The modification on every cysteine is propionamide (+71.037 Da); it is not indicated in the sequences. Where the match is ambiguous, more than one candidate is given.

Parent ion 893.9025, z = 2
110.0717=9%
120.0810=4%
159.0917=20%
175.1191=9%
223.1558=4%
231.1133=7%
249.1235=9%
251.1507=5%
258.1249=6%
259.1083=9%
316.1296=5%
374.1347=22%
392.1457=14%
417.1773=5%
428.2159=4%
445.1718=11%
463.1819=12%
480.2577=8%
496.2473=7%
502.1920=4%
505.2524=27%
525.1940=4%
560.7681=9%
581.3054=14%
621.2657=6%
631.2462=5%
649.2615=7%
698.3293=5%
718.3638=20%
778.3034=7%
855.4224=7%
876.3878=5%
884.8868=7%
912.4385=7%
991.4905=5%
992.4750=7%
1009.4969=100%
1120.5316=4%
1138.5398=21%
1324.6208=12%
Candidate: EFDAWEPGHHTGTFR
Certainty: high, 99%
PTMs: none
Share of listed intensity explained: 92%
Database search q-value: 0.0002
Measured neutral mass: 1785.790 Da
Residues the ladder does not order: E1-D3, G12-F14
Fragment matches:
1009.4969: y9
505.2524: y9^2+
374.1347: b3-H2O
1138.5398: y10
159.0917: imm W
718.3638: y6
392.1457: b3
581.3054: y5
463.1819: b4
1324.6208: y11
445.1718: b4-H2O
560.7681: y10-H2O^2+
175.1191: y1
110.0717: imm H
249.1235: a2
259.1083: b2-H2O
480.2577: y4
496.2473: y9-H2O^2+
912.4385: y8
992.4750: y9-NH3
855.4224: y7
778.3034: b6
649.2615: b5
258.1249: internal AW
621.2657: a5
631.2462: b5-H2O
316.1296: internal WE
991.4905: y9-H2O
698.3293: y12^2+
1120.5316: y10-H2O
120.0810: imm F
428.2159: y7^2+
502.1920: internal DAWE

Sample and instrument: The sample was digested using trypsin. Recorded on Q Exactive.